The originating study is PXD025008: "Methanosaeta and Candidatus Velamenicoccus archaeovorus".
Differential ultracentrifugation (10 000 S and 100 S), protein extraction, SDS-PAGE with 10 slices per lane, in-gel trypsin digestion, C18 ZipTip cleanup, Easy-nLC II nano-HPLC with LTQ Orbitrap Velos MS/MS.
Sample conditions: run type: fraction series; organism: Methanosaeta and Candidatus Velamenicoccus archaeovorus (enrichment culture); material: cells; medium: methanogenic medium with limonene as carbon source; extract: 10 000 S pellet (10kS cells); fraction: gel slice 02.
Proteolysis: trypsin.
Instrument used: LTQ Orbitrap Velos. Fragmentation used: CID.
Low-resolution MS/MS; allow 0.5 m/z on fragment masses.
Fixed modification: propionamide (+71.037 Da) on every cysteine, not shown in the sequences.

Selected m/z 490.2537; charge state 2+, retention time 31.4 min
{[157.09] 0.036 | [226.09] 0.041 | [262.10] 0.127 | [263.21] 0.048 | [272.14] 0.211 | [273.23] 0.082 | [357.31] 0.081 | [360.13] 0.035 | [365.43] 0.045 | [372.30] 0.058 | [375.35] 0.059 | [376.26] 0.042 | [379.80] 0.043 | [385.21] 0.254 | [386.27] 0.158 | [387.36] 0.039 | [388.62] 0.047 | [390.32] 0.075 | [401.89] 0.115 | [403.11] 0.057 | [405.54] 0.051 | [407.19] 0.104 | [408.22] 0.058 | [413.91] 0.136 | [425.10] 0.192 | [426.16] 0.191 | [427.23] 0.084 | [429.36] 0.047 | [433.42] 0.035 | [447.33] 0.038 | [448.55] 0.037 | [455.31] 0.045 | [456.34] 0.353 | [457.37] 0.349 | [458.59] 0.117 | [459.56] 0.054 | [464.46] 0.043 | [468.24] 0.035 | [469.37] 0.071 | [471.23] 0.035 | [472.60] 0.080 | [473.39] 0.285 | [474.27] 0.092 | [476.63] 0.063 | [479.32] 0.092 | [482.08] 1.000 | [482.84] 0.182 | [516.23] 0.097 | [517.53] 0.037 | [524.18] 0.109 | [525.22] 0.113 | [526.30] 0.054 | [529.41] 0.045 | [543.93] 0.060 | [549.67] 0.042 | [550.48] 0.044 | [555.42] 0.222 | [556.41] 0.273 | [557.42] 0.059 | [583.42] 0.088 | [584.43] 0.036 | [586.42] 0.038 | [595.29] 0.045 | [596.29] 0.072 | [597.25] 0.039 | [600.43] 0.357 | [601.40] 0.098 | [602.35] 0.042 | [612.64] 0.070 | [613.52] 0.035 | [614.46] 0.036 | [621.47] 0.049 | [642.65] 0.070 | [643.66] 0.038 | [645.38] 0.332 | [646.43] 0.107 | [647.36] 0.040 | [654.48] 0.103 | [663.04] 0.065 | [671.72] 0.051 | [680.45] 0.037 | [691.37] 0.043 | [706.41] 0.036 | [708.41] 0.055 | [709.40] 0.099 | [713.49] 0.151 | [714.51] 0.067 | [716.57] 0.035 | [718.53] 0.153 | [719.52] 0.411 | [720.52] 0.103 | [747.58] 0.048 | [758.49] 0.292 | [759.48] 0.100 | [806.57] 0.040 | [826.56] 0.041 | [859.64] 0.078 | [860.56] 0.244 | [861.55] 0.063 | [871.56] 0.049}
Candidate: CSYVALPR - 99%
Chemical formula: C43H70N12O12S; Mass error: -2.9 ppm; Intensity explained: 27%; Bond coverage: 5 of 7; Precursor neutral mass: 978.493 Da; Residues whose order the peaks leave open: C1-S2, P7-R8
Annotation: [(482.08, "parent-NH3++"), (456.34, "y4+"), (385.21, "y3+"), (555.42, "y5+"), (272.14, "y2+"), (425.10, "b3+"), (718.53, "y6+"), (262.10, "b2+"), (524.18, "b4+"), (407.19, "b3-H2O+"), (708.41, "b6+"), (595.29, "b5+"), (157.09, "y1-H2O+")]